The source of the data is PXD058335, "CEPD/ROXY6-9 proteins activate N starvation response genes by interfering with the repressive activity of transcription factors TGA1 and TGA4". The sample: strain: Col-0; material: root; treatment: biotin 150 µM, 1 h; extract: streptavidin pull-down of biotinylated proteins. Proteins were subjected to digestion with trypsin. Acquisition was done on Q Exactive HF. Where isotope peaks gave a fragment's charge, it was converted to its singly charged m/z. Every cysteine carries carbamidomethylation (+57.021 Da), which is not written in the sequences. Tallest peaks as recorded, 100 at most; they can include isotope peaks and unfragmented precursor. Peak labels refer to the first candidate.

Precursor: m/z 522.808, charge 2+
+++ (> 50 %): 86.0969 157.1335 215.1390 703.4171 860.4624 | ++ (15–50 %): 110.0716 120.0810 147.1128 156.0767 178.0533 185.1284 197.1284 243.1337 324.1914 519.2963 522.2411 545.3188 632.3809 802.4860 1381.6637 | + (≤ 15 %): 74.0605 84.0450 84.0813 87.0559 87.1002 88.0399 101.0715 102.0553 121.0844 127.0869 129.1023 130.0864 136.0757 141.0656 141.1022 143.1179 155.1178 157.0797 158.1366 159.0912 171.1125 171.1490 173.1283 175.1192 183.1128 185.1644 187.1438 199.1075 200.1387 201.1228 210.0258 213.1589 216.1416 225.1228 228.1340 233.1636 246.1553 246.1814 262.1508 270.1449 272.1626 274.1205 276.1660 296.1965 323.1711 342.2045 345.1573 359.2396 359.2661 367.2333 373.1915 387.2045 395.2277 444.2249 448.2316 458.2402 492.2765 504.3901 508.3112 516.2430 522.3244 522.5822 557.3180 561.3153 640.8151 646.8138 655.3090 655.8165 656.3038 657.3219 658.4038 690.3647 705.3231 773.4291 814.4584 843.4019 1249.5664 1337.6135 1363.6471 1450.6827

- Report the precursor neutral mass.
  It comes to 1043.601 Da, via (m/z − 1.00728) × 2.

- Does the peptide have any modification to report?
  None to report.

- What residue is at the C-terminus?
  K, that is, lysine.

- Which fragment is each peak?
  147.1128 y1 +K, 246.1814 y2 +V, 359.2661 y3 +L, 519.2963 y4 +C, 632.3809 y5 +L, 703.4171 y6 +A, 802.4860 y7 +V, 243.1337 b2 +EL, 342.2045 b3 +V, 129.1023 y1-H2O, 130.0864 y1-NH3, 225.1228 b2-H2O, 324.1914 b3-H2O, 395.2277 b4-H2O, 508.3112 b5-H2O, 102.0553 a1, 215.1390 a2, 143.1179 int. VA-CO, 157.1335 int. AL-CO, 171.1125 int. VA, 185.1284 int. AL, 185.1644 int. LV-CO, 213.1589 int. LV, 274.1205 int. LC, 345.1573 int. ALC, 373.1915 int. CLV, 387.2045 int. LCL, 444.2249 int. VALC, 458.2402 int. ALCL, 84.0450 imm. E-H2O, 84.0813 imm. K-NH3, 86.0969 imm. L/I, 87.1002 imm. L/I M+1, 158.1366 int. AL-CO M+1, 216.1416 a2 M+1

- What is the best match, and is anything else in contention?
  ELVALCLVK
Assignment confidence: very strong, 99%
Alternative assignments: n/a

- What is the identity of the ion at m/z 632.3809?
  The peak at m/z 632.3809 is the ion y5, which here means the last 5 residues (LCLVK), charge 1+.

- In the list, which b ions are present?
  b2 and b3.

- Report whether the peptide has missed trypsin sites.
  The peptide contains none.